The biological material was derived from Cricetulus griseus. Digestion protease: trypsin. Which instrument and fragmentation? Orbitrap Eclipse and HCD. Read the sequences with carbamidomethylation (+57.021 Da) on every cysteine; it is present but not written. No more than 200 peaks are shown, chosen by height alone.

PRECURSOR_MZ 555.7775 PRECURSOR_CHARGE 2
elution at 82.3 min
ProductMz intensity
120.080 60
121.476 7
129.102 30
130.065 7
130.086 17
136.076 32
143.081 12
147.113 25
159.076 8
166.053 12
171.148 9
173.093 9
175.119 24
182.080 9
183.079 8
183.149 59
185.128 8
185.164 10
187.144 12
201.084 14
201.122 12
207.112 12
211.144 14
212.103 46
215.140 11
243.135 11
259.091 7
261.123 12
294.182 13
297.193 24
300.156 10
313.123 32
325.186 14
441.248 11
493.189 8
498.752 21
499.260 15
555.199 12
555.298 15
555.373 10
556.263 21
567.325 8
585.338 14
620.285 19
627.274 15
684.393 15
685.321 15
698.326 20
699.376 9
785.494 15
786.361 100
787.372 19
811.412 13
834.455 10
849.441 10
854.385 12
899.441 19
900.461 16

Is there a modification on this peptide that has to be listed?
None to report.

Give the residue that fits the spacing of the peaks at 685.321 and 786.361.
The spacing of 101.040 matches threonine (T), whose residue mass is 101.048.

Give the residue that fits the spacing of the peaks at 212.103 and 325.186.
Spacing 113.083 -> leucine or isoleucine (L/I), residue mass 113.084.

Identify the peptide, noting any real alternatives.
* GGPITEDFFK	almost certain

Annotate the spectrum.
120.080 immonium F, 129.102 y1-H2O, 130.086 y1-NH3, 147.113 y1, 212.103 b3, 294.182 y2, 297.193 a4, 325.186 b4, 441.248 y3, 493.189 int TEDF, 498.752 y8++, 556.263 int PITED, 685.321 y5, 786.361 y6, 787.372 y6 isotope, 899.441 y7

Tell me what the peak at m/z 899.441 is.
The peak at m/z 899.441 is assigned to y7, which represents the last 7 residues (ITEDFFK), charge 1+.

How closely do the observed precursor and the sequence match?
Error +1.0 ppm vs. calculated m/z 555.7769.

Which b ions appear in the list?
b3 and b4.